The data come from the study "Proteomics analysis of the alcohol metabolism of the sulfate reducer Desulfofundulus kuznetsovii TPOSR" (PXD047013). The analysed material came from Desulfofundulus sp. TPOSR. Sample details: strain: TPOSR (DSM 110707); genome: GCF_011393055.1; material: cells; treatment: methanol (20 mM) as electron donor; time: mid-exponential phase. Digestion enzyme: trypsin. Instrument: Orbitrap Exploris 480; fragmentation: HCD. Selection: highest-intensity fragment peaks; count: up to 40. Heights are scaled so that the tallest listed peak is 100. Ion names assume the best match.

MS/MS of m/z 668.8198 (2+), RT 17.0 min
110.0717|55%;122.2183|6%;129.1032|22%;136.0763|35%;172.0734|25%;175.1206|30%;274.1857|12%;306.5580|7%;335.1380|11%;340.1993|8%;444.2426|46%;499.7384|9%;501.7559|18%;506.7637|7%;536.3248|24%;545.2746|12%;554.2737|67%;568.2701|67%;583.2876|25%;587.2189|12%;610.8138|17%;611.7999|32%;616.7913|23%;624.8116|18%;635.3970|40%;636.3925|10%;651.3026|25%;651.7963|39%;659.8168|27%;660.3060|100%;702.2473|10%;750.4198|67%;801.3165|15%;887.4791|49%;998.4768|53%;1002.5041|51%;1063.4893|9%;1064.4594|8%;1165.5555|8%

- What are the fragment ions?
  H immonium 110.07 | Y immonium 136.08 | b2 172.07 | y1 175.12 | y2 274.19 | b3 335.14 | y7++ 444.24 | y8++ 501.76 | y4 536.32 | y9++ 583.29 | b5 587.22 | y10++ 611.80 | y5 635.40 | parent-H2O++ 659.82 | parent-NH3++ 660.31 | b6 702.25 | y6 750.42 | b7 801.32 | y7 887.48 | y8 1002.50 | y9 1165.56

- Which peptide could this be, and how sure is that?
  NGYDHDVYVVR - 0.99

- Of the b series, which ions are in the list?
  b2, b3, b5, b6 and b7.